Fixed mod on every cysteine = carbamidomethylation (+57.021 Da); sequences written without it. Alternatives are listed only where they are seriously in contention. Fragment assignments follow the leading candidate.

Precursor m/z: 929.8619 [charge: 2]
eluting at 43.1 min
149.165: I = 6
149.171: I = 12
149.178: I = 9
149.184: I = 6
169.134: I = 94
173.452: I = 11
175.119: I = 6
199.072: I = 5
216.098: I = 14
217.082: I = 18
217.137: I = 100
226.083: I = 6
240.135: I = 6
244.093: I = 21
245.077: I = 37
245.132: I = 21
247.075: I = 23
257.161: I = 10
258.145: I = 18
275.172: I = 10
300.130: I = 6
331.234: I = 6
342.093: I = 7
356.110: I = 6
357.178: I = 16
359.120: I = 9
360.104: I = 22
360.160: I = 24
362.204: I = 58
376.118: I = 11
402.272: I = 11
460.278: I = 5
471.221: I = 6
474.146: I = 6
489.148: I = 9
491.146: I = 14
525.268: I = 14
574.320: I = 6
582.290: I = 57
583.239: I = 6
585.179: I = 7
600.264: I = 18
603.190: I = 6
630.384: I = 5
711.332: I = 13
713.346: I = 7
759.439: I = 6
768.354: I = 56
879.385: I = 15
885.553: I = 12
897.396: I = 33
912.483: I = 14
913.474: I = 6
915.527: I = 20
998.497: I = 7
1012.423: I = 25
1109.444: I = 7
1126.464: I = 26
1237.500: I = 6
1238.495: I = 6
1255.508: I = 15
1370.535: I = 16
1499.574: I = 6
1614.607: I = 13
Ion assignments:
216.10: SQ internal
217.08: DE-CO internal
217.14: a2
226.08: EN-H2O internal
244.09: EN internal
245.08: DE internal
245.13: b2
247.08: MD internal
257.16: y2-H2O
258.15: y2-NH3
275.17: y2
342.09: DED-H2O internal
359.12: DEN internal
360.10: DED internal
360.16: b3
362.20: y3
376.12: MDE internal
474.15: DEND internal
489.15: DEDE internal
491.15: MDED internal
525.27: y4
582.29: y5
711.33: y6
768.35: y7
879.39: y8-H2O
897.40: y8
1012.42: y9
1109.44: y10-NH3
1126.46: y10
1237.50: y11-H2O
1238.50: y11-H2O iso1
1255.51: y11
1370.54: y12
1499.57: y13
1614.61: y14
Sequence: IMDEDENDEGEGYSQK, 0.90
Formula: C74H111N19O35S; Theoretical neutral mass: 1857.7211 Da; Mass error: -6.4 ppm; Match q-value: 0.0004; Source protein: Translation initiation factor IF-2 (infB, Q8R5Z1); Taxon: Fusobacterium nucleatum; Observed mass: 1857.709 Da

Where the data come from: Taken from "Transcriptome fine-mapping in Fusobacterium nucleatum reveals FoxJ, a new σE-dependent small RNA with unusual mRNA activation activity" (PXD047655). Sample from Fusobacterium nucleatum subsp. nucleatum ATCC 23726. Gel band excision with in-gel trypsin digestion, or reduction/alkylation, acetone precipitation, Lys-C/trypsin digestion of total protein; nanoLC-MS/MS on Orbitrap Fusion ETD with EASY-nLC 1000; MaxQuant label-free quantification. Recorded for this sample: strain: ATCC 23726; material: cells; genome: NZ_CP028109.1. Digestion protease: trypsin. Fragmentation by HCD; spectra measured on Orbitrap Fusion.